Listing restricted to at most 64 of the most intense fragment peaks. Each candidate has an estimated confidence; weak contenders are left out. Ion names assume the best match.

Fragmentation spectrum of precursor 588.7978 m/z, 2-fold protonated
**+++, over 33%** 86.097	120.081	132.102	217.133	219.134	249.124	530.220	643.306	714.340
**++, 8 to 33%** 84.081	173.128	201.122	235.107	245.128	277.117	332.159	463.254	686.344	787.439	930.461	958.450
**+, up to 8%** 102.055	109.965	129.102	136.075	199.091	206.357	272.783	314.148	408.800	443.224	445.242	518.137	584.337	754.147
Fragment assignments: 132.102 -> y1 +L, 219.134 -> y2 +S, 463.254 -> y4 +PF, 530.220 -> b4, 643.306 -> b5 +L, 714.340 -> b6 +A, 201.122 -> y2-H2O, 445.242 -> y4-H2O, 686.344 -> a6, 217.133 -> int. PF-CO, 235.107 -> int. FS, 245.128 -> int. PF, 314.148 -> int. PFS-H2O, 332.159 -> int. PFS, 86.097 -> imm. L/I, 102.055 -> imm. E, 120.081 -> imm. F
Top candidate: REEDLAPFSL
Match probability: 99%
Calculated mass: 1175.5823 Da; Error: -1.0 ppm; Intensity explained: 73%; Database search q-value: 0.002

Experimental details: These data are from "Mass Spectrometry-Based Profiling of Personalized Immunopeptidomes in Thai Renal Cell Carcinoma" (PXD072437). organism=Homo sapiens. The sample: material: kidney tumour tissue; clinical group: renal cell carcinoma; extract: HLA class I immunopeptides (W6/32 immunoprecipitation); fraction: 6. The peptides were not produced by a protease digestion step. Instrument used: Q Exactive HF.